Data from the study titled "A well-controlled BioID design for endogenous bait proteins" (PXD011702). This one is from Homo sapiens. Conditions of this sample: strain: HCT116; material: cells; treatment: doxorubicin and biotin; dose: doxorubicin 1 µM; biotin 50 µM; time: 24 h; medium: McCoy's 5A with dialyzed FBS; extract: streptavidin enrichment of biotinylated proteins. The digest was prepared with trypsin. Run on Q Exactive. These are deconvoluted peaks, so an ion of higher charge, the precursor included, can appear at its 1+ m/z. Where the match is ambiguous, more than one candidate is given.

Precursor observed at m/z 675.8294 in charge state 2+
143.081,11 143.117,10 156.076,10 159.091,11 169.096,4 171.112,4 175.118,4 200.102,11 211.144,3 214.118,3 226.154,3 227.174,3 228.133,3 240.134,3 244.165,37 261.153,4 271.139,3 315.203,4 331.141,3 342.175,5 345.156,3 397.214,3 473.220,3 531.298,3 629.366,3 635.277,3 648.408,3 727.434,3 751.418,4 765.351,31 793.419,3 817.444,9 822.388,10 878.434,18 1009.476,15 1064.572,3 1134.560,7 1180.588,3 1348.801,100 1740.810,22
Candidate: AAAQMIGWYDPK, probability 0.99
PTMs: none; Matched intensity: 37%; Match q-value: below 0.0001; Protein match: Arginine--tRNA ligase, cytoplasmic (RARS1, P54136); Protein positions: 421-432; Species: Homo sapiens; Termini: one end was not made by the enzyme; Residues whose order the peaks leave open: G7-D10, P11-K12
Assignments: 143.081 is b2; 159.091 is imm W; 214.118 is b3; 226.154 is y2-H2O; 244.165 is y2; 271.139 is int AAQ; 331.141 is int AQM; 342.175 is b4; 473.220 is b5; 765.351 is y6; 878.434 is y7; 1009.476 is y8